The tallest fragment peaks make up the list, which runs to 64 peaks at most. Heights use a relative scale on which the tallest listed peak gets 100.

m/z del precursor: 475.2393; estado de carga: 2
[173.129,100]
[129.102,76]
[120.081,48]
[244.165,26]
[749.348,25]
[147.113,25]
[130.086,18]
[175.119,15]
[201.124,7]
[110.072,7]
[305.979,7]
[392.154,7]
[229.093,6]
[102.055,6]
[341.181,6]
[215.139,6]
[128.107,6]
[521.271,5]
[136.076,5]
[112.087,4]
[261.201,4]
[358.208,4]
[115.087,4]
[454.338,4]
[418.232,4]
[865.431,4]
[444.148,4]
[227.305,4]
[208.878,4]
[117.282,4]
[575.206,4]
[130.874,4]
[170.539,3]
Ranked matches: {"SINNYNPK": "high, 99%"}
PTMs: none
Monoisotopic mass: 948.4665 Da
Error: -2.6 ppm
Bond coverage: 5 of 7
Species: Homo sapiens
Order taken from the database: S1-I2
Interpreted peaks: 129.102 [y1-H2O], 130.086 [y1-NH3], 136.076 [immonium Y], 147.113 [y1], 173.129 [a2], 201.124 [b2], 229.093 [int NN], 244.165 [y2], 341.181 [y3-NH3], 358.208 [y3], 392.154 [int NNY], 521.271 [y4]

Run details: The sample material stems from Homo sapiens. Sample details: run type: fraction series; material: kidney cortex biopsy, pooled; fraction: gel slice 11. The peptides come from proteins digested with trypsin. Mass spectrometer used: Q Exactive HF.